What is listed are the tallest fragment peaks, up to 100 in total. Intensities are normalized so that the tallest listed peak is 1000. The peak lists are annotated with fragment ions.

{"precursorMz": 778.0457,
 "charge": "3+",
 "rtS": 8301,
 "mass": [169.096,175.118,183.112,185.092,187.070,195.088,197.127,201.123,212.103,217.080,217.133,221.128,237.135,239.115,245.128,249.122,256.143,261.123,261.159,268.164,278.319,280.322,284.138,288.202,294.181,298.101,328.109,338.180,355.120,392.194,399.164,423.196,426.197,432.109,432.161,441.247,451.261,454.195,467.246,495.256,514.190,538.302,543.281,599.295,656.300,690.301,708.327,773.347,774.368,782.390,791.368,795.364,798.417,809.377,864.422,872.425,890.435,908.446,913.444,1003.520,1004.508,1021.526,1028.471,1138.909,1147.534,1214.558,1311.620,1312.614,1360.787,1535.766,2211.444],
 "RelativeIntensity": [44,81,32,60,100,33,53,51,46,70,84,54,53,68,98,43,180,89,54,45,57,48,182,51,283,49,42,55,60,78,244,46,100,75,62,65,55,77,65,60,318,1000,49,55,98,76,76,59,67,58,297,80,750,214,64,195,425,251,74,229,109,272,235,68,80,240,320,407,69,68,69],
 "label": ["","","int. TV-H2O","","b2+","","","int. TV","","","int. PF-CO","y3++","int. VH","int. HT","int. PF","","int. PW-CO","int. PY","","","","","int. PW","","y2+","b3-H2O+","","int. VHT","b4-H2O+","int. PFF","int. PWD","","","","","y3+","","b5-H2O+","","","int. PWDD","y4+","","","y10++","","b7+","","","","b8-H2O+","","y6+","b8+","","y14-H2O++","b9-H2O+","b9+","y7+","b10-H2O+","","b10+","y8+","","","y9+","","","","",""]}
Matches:
* EGEGVVHTVIPWDDPYPFFK	almost certain
Calculated mass: 2331.1212 Da
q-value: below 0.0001
Order not shown by the fragments: E1-G2, E3-H7, P15-Y16, F19-K20

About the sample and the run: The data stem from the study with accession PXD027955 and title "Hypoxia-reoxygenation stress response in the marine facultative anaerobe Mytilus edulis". The sample comes from Mytilus edulis. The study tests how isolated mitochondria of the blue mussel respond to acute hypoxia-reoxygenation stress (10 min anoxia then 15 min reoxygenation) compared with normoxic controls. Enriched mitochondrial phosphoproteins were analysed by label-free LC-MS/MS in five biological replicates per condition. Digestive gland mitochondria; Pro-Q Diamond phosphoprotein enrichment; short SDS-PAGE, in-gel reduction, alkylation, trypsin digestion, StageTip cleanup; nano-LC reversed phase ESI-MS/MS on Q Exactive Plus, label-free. The sample: material: digestive gland mitochondria; extract: phosphoprotein enrichment; treatment: hypoxia-reoxygenation (10 min anoxia, 15 min reoxygenation). Protease for the digest: trypsin.